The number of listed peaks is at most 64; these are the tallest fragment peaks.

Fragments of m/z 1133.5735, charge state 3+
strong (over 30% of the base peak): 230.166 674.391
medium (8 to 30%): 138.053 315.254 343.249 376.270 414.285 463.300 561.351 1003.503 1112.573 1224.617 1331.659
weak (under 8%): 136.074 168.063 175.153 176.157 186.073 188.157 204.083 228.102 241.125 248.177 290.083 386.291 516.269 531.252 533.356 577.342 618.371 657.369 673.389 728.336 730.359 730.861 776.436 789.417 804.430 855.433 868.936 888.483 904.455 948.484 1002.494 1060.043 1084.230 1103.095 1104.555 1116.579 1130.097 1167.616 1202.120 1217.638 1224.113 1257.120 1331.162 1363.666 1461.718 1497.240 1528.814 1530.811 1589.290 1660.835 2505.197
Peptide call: [+229.1629]-IAFGGEM[+15.9949]DEATRYLAPTILTDVDPNSK[+229.1629]
Conf.: 0.99
Other candidates: none in contention
Mods: a TMT 6/10/11-plex tag on the N-terminus, oxidation on M7 and a TMT 6/10/11-plex tag on K27 | Molecular formula: C144[13C]8H242N34[15N]2O49S | Calculated monoisotopic mass: 3397.7481 Da | Mass error: -14.5 ppm | Share of listed intensity explained: 65% | Bond coverage: 16 of 26 | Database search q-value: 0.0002 | Neutral mass: 3397.699 Da
Annotated peaks:
- 136.074: imm Y
- 230.166: tag ion
- 315.254: a1
- 343.249: b1
- 376.270: y1
- 386.291: a2
- 414.285: b2
- 463.300: y2
- 533.356: a3
- 561.351: b3
- 577.342: y3
- 618.371: b4
- 657.369: y4-NH3
- 674.391: y4
- 776.436: a6
- 789.417: y5
- 804.430: b6
- 888.483: y6
- 1002.494: b8-CH4SO
- 1003.503: y7
- 1104.555: y8
- 1217.638: y9
- 1224.617: y20++
- 1528.814: y12

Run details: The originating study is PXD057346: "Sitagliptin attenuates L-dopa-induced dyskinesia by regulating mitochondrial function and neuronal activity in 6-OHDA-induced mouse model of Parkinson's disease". Sample from Mus musculus. Striatal proteins digested on S-Trap with trypsin/LysC, TMT 11-plex labelled, pooled, high-pH reversed-phase fractionated into 24 fractions; nanoLC on C18 with Orbitrap Exploris 240 plus FAIMS Pro (CV -45/-60), HCD MS/MS. Recorded for this sample: run type: fraction series; material: striatum; mixed conditions: vehicle + L-dopa and sitagliptin + L-dopa; fraction: fraction 03. Protease used: trypsin. MS instrument: Orbitrap Exploris 240 | fragmentation: HCD.